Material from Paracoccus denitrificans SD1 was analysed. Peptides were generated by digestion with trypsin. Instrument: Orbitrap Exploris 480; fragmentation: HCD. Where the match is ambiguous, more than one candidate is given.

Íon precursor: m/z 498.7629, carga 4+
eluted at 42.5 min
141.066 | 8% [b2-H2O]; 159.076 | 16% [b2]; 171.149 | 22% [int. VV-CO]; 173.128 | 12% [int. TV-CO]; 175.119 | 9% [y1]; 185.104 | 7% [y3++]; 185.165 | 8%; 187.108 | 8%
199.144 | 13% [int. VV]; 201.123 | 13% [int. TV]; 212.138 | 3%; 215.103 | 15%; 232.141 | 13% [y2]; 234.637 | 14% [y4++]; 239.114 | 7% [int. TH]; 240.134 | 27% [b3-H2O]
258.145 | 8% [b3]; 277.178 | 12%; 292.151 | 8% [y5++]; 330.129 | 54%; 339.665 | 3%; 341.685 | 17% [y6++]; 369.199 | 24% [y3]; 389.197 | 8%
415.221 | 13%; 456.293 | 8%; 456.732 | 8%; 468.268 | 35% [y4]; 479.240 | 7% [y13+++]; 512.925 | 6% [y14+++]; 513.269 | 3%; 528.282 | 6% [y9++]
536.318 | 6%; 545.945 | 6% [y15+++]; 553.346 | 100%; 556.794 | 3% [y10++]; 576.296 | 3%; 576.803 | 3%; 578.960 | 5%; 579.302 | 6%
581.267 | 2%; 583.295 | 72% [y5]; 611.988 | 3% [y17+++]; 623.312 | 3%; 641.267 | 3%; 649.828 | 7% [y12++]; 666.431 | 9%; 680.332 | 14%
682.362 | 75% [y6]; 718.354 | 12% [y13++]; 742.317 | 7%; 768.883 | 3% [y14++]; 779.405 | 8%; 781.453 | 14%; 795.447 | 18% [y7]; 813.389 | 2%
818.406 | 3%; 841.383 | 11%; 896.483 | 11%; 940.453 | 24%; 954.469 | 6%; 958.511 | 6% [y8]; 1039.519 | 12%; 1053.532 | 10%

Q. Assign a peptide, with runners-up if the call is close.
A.
  GTVVVTHGEGPYIVDVHGR (0.99)
Another precursor seems to contribute: VDDIPPLAR (2+), giving 215.103 is b2, 330.129 is b3, 456.293 is y4, 553.346 is y5, 666.431 is y6, 781.453 is y7, 896.483 is y8